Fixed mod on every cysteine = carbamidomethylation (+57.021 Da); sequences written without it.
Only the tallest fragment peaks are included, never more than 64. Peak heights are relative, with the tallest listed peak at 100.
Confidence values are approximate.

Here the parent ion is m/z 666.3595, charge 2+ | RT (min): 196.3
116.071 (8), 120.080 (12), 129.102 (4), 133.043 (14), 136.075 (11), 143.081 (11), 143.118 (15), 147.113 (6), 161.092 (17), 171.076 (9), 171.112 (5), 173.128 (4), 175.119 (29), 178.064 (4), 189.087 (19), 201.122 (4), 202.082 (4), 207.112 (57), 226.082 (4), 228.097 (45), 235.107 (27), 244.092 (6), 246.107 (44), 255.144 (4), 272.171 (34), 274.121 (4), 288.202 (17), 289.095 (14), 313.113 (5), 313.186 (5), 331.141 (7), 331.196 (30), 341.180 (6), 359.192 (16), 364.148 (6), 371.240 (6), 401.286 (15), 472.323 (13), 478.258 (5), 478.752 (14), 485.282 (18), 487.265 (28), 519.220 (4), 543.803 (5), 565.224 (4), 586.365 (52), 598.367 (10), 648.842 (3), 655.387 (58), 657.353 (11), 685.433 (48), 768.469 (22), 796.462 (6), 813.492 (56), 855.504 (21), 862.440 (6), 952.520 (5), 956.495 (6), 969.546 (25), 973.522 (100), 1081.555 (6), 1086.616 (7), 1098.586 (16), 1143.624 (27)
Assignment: STGLCQVNALLR [very high, 99%]
Elemental formula: C55H98N18O18S
Taxon: Homo sapiens
Precursor neutral mass: 1330.704 Da
Order not shown by the fragments: S1-T2
Fragment matches:
m/z 175.119: y1
m/z 288.202: y2
m/z 401.286: y3
m/z 472.323: y4
m/z 586.365: y5
m/z 685.433: y6
m/z 813.492: y7
m/z 973.522: y8
m/z 487.265: y8²⁺
m/z 1086.616: y9
m/z 543.803: y9²⁺
m/z 1143.624: y10
m/z 189.087: b2
m/z 246.107: b3
m/z 359.192: b4
m/z 519.220: b5
m/z 796.462: y7-NH3
m/z 956.495: y8-NH3
m/z 478.752: y8-NH3²⁺
m/z 171.076: b2-H2O
m/z 228.097: b3-H2O
m/z 341.180: b4-H2O
m/z 161.092: a2
m/z 331.196: a4
m/z 657.353: precursor-H2O²⁺
m/z 143.118: int(GL-CO)
m/z 171.112: int(GL)
m/z 274.121: int(LC)
m/z 289.095: int(CQ)
m/z 331.141: int(GLC)
m/z 133.043: imm(C(cam))

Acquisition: Species: Homo sapiens. Recorded for this sample: material: primary fallopian tube epithelial cells. The digest was prepared with trypsin. Fragmentation technique: HCD.